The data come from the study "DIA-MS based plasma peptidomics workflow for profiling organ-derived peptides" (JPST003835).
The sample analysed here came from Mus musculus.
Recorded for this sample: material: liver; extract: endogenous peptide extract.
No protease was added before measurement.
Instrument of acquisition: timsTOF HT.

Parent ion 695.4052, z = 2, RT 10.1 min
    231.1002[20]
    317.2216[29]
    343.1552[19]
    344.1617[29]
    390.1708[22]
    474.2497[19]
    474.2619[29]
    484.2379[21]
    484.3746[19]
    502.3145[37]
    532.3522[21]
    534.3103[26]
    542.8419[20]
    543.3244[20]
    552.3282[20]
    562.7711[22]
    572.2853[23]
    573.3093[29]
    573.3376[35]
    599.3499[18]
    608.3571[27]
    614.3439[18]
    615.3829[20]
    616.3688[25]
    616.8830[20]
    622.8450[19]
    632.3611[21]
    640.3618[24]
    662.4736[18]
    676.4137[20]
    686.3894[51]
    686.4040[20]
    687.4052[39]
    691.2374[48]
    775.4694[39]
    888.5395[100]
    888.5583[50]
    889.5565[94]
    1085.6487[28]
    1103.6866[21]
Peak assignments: 317.2216 y3 | 532.3522 y5 | 775.4694 y7 | 888.5583 y8 | 616.3688 y11++ | 1085.6487 y10-NH3 | 542.8419 y10-H2O++ | 543.3244 y10-NH3++ | 484.2379 b5-H2O | 686.3894 precursor-H2O++
ID: GTETIIDKSKAVK - very likely, 90%
Precursor mass error: +6.0 ppm | Matched intensity: 26% | Cleavages seen: 5 of 12 | Species: Mus musculus | Order taken from the database: G1-T2, E3-I5, D7-K8, S9-K10, A11-K13